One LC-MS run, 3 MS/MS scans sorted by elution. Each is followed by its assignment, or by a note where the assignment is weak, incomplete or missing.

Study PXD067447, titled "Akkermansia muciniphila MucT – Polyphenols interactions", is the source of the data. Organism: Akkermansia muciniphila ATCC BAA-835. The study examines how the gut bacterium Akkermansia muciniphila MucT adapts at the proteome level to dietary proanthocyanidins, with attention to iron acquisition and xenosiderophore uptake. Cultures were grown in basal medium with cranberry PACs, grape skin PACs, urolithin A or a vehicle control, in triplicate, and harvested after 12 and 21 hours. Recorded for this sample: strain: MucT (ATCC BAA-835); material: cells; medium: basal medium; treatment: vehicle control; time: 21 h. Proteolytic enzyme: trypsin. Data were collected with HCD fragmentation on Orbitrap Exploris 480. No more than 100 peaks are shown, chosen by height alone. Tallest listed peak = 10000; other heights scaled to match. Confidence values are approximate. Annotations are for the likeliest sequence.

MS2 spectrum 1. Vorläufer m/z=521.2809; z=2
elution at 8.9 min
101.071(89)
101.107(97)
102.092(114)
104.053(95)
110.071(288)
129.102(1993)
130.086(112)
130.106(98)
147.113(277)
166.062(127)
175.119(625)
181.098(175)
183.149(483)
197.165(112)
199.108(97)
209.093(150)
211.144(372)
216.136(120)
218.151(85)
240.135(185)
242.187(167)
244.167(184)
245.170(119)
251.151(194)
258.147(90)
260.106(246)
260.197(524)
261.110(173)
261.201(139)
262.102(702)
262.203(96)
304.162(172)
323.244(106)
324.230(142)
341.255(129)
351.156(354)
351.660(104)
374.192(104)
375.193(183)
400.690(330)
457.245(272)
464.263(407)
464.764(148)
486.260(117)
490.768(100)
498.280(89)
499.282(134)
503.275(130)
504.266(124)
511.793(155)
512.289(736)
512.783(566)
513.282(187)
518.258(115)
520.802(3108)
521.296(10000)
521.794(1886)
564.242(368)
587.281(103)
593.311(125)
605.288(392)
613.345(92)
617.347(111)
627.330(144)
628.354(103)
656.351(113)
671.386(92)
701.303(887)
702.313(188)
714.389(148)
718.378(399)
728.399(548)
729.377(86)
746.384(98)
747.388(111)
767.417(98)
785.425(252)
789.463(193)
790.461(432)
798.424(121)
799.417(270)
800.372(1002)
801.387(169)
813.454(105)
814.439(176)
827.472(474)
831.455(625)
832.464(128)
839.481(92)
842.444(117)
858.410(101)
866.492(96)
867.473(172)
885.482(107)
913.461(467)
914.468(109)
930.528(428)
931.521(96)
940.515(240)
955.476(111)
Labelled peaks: 175.119 is y1 +R, 304.162 is y2 +E, 564.242 is y4 +ME, 701.303 is y5 +H, 351.156 is y5 2+, 800.372 is y6 +V, 400.690 is y6 2+, 913.461 is y7 +L, 242.187 is b2 +KL, 341.255 is b3 +V, 323.244 is b3-H2O, 324.230 is b3-NH3, 101.107 is a1, 104.053 is immonium M, 110.071 is immonium H, 351.660 is y5 2+ iso1, 914.468 is y7 iso1
Best match: KLVHMEER (0.99)

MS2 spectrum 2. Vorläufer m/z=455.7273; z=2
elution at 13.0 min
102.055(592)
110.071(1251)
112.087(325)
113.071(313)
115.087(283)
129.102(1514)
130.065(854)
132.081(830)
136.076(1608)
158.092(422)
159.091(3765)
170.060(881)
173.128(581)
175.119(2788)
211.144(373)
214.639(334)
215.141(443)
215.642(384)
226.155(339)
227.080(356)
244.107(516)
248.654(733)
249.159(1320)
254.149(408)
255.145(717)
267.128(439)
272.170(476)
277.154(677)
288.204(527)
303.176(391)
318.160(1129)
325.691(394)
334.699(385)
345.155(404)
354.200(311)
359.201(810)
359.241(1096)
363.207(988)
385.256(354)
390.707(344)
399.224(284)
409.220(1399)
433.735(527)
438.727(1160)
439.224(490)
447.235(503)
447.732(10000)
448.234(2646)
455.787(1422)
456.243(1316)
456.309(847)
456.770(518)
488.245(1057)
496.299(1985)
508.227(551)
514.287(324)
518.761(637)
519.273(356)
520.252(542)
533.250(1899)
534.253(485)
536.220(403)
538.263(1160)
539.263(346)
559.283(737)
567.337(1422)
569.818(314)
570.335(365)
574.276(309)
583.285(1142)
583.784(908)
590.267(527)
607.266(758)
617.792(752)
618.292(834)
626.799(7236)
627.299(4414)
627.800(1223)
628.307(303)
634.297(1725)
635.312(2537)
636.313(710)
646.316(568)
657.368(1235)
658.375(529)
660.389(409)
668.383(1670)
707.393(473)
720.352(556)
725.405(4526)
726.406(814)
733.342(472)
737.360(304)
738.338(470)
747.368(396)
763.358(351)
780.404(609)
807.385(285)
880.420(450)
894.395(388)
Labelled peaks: 175.119 is y1 +R, 533.250 is y4 +PSC(+71.04), 267.128 is y4 2+, 634.297 is y5 +T, 277.154 is b2 +YL, 158.092 is y1-NH3, 249.159 is a2, 112.087 is immonium R-NH3, 136.076 is immonium Y, 534.253 is y4 iso1
Best match: YLTPSC(+71.04)R (0.40)

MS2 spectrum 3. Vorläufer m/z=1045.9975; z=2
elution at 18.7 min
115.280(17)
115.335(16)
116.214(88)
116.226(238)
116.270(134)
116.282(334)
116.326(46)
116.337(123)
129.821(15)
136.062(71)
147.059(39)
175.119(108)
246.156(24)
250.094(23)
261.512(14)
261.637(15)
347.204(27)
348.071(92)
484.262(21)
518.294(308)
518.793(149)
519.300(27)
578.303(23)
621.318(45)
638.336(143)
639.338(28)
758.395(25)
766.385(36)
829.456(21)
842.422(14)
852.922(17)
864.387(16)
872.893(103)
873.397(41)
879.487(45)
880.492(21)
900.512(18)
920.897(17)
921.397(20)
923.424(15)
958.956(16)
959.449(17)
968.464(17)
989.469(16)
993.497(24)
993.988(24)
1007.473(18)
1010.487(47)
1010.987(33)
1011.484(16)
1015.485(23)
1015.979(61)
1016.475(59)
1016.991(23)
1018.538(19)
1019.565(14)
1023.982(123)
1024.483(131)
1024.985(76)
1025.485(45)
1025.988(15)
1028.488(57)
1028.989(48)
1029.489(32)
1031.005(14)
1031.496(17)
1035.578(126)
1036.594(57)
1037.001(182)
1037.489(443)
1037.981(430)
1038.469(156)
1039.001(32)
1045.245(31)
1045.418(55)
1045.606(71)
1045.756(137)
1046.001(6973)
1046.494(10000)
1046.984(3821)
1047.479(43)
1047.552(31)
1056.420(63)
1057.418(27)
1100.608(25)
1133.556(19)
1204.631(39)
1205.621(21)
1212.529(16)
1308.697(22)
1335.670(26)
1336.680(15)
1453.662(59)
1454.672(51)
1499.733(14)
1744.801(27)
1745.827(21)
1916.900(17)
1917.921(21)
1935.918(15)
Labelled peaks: 175.119 is y1 +R, 246.156 is y2 +A, 347.204 is y3 +T, 484.262 is y4 +H, 638.336 is y6 +PG, 766.385 is y7 +Q, 879.487 is y8 +L, 1035.578 is y9 +R, 518.294 is y9 2+, 1056.420 is b10, 1212.529 is b11 +R, 1453.662 is b13 +LQ, 1744.801 is b16 +PGH, 872.893 is b16 2+, 923.424 is b17 2+ +T, 1916.900 is b18 +A, 958.956 is b18 2+, 621.318 is y6-NH3, 1018.538 is y9-NH3, 1204.631 is y11-NH3, 1335.670 is y12-NH3, 864.387 is b16-NH3 2+, 1037.001 is precursor-H2O 2+, 1037.489 is precursor-NH3 2+, 1046.001 is precursor 2+, 518.793 is y9 2+ iso1, 639.338 is y6 iso1, 873.397 is b16 2+ iso1, 880.492 is y8 iso1, 1037.981 is precursor-NH3 2+ iso1, 1046.494 is precursor 2+ iso1, 1057.418 is b10 iso1, 1336.680 is y12-NH3 iso1, 1454.672 is b13 iso1
Best match: GGVC(+71.04)STYMADRLQPGHTAR (0.70)